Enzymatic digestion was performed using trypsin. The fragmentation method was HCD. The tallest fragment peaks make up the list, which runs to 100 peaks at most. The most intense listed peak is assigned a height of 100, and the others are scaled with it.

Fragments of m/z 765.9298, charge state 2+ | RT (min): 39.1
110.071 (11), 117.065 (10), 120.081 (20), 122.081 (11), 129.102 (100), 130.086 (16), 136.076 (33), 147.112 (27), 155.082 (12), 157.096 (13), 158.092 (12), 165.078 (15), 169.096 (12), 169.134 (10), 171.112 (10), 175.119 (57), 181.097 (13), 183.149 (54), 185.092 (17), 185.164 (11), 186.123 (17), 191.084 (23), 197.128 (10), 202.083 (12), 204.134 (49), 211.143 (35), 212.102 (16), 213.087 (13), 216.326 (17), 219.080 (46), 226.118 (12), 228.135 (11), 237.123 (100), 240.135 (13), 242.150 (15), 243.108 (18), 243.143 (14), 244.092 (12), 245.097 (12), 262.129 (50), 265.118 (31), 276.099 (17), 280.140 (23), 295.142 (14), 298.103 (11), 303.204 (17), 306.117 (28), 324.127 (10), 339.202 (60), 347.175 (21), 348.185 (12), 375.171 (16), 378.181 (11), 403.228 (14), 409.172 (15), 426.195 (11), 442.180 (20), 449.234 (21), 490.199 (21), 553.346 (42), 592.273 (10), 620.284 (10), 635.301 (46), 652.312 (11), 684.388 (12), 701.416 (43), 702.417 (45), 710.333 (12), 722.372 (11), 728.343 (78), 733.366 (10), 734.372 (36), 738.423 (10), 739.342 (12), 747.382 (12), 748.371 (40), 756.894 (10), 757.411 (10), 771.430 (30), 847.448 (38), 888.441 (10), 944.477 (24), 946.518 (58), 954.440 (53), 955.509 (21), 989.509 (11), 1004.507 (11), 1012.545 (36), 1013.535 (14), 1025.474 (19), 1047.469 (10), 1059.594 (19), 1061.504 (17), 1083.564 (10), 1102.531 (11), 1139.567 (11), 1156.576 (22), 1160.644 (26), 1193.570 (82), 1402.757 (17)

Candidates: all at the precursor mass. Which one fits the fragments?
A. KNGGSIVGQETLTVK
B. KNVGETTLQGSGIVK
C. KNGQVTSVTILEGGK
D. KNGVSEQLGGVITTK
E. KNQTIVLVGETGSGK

KNQTIVLVGETGSGK, candidate E.

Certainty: 0.99
Assignments:
147.112 y1
204.134 y2
348.185 y4
449.234 y5
635.301 y7
734.372 y8
847.448 y9
946.518 y10
1059.594 y11
1160.644 y12
1402.757 y14
243.143 b2
129.102 y1-H2O
130.086 y1-NH3
186.123 y2-H2O
226.118 b2-NH3
757.411 prec-NH3 2+